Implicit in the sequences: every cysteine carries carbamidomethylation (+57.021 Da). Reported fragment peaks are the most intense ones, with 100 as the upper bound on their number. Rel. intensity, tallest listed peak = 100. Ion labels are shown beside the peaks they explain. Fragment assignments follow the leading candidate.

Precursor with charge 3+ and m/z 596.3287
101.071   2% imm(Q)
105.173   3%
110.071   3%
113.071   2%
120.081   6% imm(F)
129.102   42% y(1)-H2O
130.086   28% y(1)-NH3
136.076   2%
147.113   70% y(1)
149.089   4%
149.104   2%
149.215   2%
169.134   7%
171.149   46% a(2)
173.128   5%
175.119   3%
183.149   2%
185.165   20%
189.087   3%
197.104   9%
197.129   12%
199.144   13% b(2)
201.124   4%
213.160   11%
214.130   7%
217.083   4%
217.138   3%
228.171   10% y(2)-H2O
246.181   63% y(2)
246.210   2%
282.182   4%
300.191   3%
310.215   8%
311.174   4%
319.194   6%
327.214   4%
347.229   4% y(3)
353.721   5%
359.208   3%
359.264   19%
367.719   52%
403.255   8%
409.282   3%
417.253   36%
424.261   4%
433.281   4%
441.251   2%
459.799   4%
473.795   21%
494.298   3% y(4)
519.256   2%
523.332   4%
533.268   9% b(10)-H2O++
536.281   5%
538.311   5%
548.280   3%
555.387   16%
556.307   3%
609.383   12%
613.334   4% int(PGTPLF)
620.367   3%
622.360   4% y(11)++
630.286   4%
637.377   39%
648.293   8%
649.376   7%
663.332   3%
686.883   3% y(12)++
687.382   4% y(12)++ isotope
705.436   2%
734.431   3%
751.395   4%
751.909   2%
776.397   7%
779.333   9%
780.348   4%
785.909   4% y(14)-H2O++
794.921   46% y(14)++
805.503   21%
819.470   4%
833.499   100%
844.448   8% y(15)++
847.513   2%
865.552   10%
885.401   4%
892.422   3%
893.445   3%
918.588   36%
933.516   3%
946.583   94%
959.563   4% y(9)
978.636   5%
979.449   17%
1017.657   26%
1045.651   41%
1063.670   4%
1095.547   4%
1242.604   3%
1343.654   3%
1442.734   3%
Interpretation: VVSEEQRPGTPLFTVK (prob. 99%)
Elemental formula: C80H131N21O25; Specificity: one end was not made by the enzyme; Order not shown by the fragments: S3-E4, Q6-R7, P8-L12

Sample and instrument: Enzyme: trypsin. Peptide fragmentation: HCD.